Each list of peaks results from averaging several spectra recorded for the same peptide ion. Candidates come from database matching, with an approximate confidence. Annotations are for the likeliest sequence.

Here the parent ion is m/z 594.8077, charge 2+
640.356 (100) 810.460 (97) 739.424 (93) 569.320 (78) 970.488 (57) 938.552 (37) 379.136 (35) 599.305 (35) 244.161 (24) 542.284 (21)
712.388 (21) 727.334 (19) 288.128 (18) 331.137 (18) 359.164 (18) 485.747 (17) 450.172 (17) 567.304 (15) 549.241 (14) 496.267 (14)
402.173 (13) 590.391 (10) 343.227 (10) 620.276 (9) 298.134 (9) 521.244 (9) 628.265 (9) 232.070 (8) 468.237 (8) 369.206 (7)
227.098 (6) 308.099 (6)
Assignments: y2+ at 244.161, y3+ at 343.227, y5+ at 569.320, y6+ at 640.356, y7+ at 739.424, y8+ at 810.460, y9+ at 970.488, y9++ at 485.747, b3+ at 379.136, b4+ at 450.172, b5+ at 549.241, b6+ at 620.276, a5+ at 521.244, internal-PE at 227.098, internal-C[Carbamidomethyl]A at 232.070, internal-APE at 298.134, internal-FC[Carbamidomethyl] at 308.099, internal-C[Carbamidomethyl]AV at 331.137, internal-C[Carbamidomethyl]AVA at 402.173
Candidate: AFC[Carbamidomethyl]AVAPEVPK
Probability: 0.99
Modifications: carbamidomethylation on C3
Calculated monoisotopic mass: 1187.6009 Da
Intensity explained: 73%
Order not shown by the fragments: A1-F2, P7-E8, P10-K11

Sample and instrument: The sample under study is from Zea mays. Method used for fragmentation: CID.